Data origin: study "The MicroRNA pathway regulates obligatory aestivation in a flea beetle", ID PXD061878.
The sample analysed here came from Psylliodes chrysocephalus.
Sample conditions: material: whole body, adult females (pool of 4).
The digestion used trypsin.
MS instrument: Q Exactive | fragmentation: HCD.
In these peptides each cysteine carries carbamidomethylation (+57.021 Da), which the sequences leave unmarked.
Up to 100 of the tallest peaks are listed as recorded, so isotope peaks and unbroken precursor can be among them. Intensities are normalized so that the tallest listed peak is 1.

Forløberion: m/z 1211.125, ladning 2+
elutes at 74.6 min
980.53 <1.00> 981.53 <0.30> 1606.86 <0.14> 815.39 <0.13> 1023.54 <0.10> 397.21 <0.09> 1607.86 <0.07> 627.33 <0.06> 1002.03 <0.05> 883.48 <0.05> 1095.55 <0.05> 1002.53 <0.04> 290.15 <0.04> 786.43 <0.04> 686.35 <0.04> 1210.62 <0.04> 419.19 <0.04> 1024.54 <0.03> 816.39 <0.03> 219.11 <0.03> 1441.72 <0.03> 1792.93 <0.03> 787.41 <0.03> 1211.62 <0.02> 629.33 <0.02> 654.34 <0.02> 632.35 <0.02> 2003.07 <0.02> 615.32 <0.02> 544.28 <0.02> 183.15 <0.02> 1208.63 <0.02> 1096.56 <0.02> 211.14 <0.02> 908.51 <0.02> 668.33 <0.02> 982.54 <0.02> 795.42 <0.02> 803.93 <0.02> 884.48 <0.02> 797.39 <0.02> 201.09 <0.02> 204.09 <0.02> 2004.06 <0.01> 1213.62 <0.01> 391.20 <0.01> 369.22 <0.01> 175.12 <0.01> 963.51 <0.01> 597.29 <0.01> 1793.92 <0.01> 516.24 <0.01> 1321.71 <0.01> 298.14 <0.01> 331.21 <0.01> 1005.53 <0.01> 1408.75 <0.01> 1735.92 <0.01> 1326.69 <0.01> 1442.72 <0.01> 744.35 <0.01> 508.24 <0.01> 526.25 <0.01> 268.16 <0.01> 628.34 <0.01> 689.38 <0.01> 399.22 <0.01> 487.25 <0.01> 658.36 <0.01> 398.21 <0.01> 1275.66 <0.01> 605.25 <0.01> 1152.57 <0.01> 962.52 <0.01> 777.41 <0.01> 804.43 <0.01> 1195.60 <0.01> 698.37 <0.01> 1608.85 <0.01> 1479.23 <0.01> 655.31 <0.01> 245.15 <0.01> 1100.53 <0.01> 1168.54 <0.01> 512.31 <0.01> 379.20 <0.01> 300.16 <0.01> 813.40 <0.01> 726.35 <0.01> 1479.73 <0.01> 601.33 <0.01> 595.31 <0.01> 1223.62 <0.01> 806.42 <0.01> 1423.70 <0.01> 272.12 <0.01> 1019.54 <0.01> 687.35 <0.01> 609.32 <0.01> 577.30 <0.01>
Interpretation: FAAEPLGEPTSLIDPPPGPGFGVR, 0.99
Modifications: none | Elemental formula: C112H169N27O33 | Explained intensity: 84% | Bonds covered: 18 of 23 | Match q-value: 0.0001 | Protein match: NADH dehydrogenase [ubiquinone] flavoprotein 2, mitochondrial (PSYICH_LOCUS7637, A0A9P0CSK2) | Position in protein: 217-240 | Neutral mass: 2420.235 Da
Matched peaks: 175.12 y1, 331.21 y3, 632.35 y6, 689.38 y7, 786.43 y8, 883.48 y9, 980.53 y10, 1095.55 y11, 1208.63 y12, 1321.71 y13, 1408.75 y14, 1606.86 y16, 803.93 y16 2+, 1735.92 y17, 1792.93 y18, 2003.07 y20, 1002.03 y20 2+, 219.11 b2, 290.15 b3, 419.19 b4, 516.24 b5, 629.33 b6, 686.35 b7, 815.39 b8, 1100.53 b11, 1213.62 b12, 1326.69 b13, 1441.72 b14, 615.32 y6-NH3, 963.51 y10-NH3, 795.42 y16-NH3 2+, 668.33 b7-H2O, 797.39 b8-H2O, 1195.60 b12-H2O, 1423.70 b14-H2O, 391.20 a4, 601.33 a6, 658.36 a7, 183.15 int PL-CO, 201.09 int AE, 211.14 int PL, 268.16 int PLG, 272.12 int AAE, 298.14 int AEP, 300.16 int LGE, 397.21 int EPLG, 399.22 int PTSL, 512.31 int PTSLI, 595.31 int PLGEPT, 627.33 int PTSLID, 398.21 int EPLG 13C, 628.34 int PTSLID 13C, 687.35 b7 13C, 804.43 y16 2+ 13C, 816.39 b8 13C, 884.48 y9 13C, 981.53 y10 13C, 982.54 y10 13C2, 1002.53 y20 2+ 13C, 1096.56 y11 13C, 1442.72 b14 13C, 1607.86 y16 13C, 1608.85 y16 13C2, 1793.92 y18 13C